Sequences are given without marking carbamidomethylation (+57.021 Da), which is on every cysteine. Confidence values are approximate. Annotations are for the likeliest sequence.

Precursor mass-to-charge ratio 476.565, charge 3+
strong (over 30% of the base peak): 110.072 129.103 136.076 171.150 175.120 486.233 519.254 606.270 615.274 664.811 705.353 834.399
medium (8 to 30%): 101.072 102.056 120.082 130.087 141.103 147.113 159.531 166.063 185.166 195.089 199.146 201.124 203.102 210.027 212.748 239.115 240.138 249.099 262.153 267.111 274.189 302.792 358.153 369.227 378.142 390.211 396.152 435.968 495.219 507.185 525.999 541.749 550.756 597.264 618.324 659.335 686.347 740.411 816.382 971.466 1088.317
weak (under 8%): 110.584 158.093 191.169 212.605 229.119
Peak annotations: y1 +R 175.120, y2 +S 262.153, y3 +Q 390.211, y4 +E 519.254, y5 +V 618.324, y6 +S 705.353, y7 +E 834.399, y8 +H 971.466, y8(2+) 486.233, y9(2+) +E 550.756, y10(2+) +E 615.274, y11(2+) +V 664.811, b2 +VV 199.146, y1-NH3 158.093, y7-H2O 816.382, y9-H2O(2+) 541.749, y10-H2O(2+) 606.270, a2 171.150, int VE-CO 201.124, int VE 229.119, int EH-CO 239.115, int EH-H2O 249.099, int EH 267.111, int EEH-H2O 378.142, int EEH 396.152, int VEEH 495.219, Q immonium 101.072, E immonium 102.056, H immonium 110.072
Ranking:
1) VVEEHESVEQSR - 99%
Modifications: none
Molecular formula: C58H94N18O24
Intensity explained: 69%
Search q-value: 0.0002
Observed mass: 1426.673 Da
Order not fixed by the main ion series: none

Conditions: The study covers Mus musculus and Rattus norvegicus. Enzyme used for proteolysis: trypsin. Which fragmentation method? HCD.